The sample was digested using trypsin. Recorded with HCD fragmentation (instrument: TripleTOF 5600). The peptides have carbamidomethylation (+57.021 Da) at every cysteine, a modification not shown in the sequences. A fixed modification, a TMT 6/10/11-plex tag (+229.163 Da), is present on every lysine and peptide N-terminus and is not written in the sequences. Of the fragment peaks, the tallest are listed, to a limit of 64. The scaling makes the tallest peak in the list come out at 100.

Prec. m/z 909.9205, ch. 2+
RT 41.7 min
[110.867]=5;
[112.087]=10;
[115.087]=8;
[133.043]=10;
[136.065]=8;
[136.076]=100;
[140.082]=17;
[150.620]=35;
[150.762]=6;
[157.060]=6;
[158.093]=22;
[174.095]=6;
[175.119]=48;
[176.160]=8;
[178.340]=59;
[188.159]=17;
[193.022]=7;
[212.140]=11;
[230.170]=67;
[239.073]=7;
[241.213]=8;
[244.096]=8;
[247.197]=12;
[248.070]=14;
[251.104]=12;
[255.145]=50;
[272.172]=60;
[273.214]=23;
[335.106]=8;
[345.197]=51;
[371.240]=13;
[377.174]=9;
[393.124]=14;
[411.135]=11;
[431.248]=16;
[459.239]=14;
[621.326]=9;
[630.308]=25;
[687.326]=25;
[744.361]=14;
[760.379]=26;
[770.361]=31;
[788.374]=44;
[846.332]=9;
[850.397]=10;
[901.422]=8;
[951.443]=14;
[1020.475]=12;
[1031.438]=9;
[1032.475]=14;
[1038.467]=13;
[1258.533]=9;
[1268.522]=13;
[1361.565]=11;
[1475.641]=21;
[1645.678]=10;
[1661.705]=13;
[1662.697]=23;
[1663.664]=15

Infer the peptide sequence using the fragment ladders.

Since the precursor at m/z 909.9205 has charge 2+, its neutral mass is 1817.826 Da.

y series from the C-terminal end, starting value H2O + H+ (19.018):
y1 175.119: +156.101 = R
y2 272.172: +97.053 = P
y3 371.240: +99.068 = V
Remaining mass between the last y ion and MH+: 1447.59 = an open gap

From the N-terminus, the b series, with one proton (1.007) as its origin:
b1 345.197: +344.190 = D with the terminal +229.16
b2 459.239: +114.042 = N
b4 630.308: +171.069 = perhaps G + N (order unknown)
b5 687.326: +57.018 = G
b6 788.374: +101.048 = T
b7 951.443: +163.069 = Y
b8 1038.467: +87.024 = S

Joining the ladders at b 1038.467 and y 371.240: 410.13 = an open gap

The steps fix DN<gap 171.069>GTYS<gap 410.13>VPR, where a mass stands for residues that they leave open.

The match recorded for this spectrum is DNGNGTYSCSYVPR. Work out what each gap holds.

171.069 Da is GN, whose residues add up to 171.064.
410.13 Da is C[Carbamidomethyl]SY, whose residues add up to 410.126.
The whole peptide comes to 1817.821 Da, against 1817.826 measured.

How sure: high, 99%
Annotation: 112.09: imm. R-NH3; 133.04: imm. C(cam); 136.08: imm. Y; 158.09: y1-NH3+; 175.12: y1+; 230.17: cleaved tag; 248.07: int. SC; 251.10: int. YS; 255.15: y2-NH3+; 272.17: y2+; 345.20: b1+; 371.24: y3+; 393.12: int. YSC-H2O; 411.14: int. YSC; 431.25: a2+; 459.24: b2+; 630.31: b4+; 687.33: b5+; 760.38: a6+; 770.36: b6-H2O+; 788.37: b6+; 850.40: y7-H2O+; 951.44: b7+; 1038.47: b8+